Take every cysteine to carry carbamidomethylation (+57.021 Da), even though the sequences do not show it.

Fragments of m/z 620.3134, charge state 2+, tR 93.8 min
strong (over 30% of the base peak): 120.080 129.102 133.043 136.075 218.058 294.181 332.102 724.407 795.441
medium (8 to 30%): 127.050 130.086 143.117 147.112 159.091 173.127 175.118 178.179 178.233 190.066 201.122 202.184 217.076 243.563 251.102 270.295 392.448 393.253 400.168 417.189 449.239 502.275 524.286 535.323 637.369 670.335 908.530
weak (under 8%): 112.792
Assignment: CGNIASIMVFK 99%
Molecular formula: C54H90N14O15S2; Theoretical neutral mass: 1238.6152 Da; Bond coverage: 9 of 10; From protein: Serine/threonine-protein phosphatase 6 catalytic subunit (PPP6C, O00743); Residues: 265-275; Neutral mass: 1238.612 Da; Order not fixed by the main ion series: C1-G2
Fragment matches: 120.080 is immonium F, 129.102 is y1-H2O, 130.086 is y1-NH3, 133.043 is a1, 147.112 is y1, 173.127 is int SI-CO, 190.066 is a2, 201.122 is int SI, 218.058 is b2, 294.181 is y2, 332.102 is b3, 393.253 is y3, 524.286 is y4, 637.369 is y5, 724.407 is y6, 795.441 is y7, 908.530 is y8

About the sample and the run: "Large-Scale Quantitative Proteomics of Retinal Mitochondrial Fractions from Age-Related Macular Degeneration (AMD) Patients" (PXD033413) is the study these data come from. In terms of species, the sample is from Homo sapiens. Sample details: material: retinal pigment epithelium, organelle-enriched fraction; clinical group: early AMD (Minnesota Grading System stage 2). Proteins were cut into peptides with trypsin. Data were collected on Orbitrap Fusion Lumos.